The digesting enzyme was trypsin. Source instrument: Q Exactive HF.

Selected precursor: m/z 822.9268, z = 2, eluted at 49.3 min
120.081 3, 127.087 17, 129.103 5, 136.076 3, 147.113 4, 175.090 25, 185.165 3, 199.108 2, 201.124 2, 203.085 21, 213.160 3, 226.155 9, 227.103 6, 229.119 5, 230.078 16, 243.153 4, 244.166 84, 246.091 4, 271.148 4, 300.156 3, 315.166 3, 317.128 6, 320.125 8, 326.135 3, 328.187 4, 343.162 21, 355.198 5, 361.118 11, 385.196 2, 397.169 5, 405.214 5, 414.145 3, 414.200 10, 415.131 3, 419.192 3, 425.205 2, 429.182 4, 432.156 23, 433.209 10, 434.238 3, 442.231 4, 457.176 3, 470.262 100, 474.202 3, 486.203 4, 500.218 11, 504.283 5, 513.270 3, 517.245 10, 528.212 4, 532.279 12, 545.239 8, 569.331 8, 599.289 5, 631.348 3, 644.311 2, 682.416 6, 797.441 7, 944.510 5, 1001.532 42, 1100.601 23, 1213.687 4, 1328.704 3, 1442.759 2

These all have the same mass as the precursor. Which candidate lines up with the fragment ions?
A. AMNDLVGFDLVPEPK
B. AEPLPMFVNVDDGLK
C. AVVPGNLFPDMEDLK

Result: A, AMNDLVGFDLVPEPK. Matched b and y ions stand at 17 for A, 1 for B and 1 for C.

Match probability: 0.99
Fragment assignments: 147.113 -> y1 | 244.166 -> y2 | 470.262 -> y4 | 569.331 -> y5 | 682.416 -> y6 | 797.441 -> y7 | 944.510 -> y8 | 1001.532 -> y9 | 1100.601 -> y10 | 1213.687 -> y11 | 1328.704 -> y12 | 1442.759 -> y13 | 203.085 -> b2 | 317.128 -> b3 | 432.156 -> b4 | 545.239 -> b5 | 644.311 -> b6 | 129.103 -> y1-H2O | 226.155 -> y2-H2O | 355.198 -> y3-H2O | 414.145 -> b4-H2O | 415.131 -> b4-NH3 | 528.212 -> b5-NH3 | 175.090 -> a2 | 517.245 -> a5 | 185.165 -> LV-CO internal | 199.108 -> PE-CO internal | 201.124 -> DL-CO internal | 213.160 -> LV internal | 227.103 -> PE internal | 229.119 -> DL internal | 230.078 -> ND internal | 246.091 -> MN internal | 320.125 -> GFD internal | 328.187 -> DLV internal | 343.162 -> NDL internal | 361.118 -> MND internal | 419.192 -> VGFD internal | 433.209 -> GFDL internal | 442.231 -> NDLV internal | 474.202 -> MNDL internal | 120.081 -> F immonium